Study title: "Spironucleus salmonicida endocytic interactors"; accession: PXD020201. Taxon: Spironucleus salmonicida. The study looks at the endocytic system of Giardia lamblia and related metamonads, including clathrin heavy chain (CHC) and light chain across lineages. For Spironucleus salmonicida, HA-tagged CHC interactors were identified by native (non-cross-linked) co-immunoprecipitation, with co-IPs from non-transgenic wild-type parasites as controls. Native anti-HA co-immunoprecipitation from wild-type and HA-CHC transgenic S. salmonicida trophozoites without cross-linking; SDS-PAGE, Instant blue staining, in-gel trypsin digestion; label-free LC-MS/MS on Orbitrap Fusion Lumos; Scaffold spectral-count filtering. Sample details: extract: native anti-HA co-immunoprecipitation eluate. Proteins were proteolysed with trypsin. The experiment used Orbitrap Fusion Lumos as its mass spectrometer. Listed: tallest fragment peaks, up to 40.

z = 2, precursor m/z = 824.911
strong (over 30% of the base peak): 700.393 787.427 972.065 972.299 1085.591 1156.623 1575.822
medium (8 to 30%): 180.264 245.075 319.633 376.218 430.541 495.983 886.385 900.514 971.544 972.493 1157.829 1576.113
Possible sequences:
* DEFTANALSPLNTQK, high, 99%
Formula: C71H113N19O26
Calculated mass: 1647.8104 Da
Intensity explained: 56%
Backbone bonds with an ion: 8 of 14
Protein match: Ubiquitin-like 1-activating enzyme E1A (SS50377_16749, V6LGR4)
Protein positions: 80-94
Organism: Spironucleus salmonicida
Neutral mass: 1647.807 Da
Residues whose order the peaks leave open: D1-E2, F3-T4, P10-N12, T13-K15
Annotated peaks:
700.393	y6
1085.591	y10
787.427	y7
1156.623	y11
900.514	y8
971.544	y9
376.218	y3
245.075	b2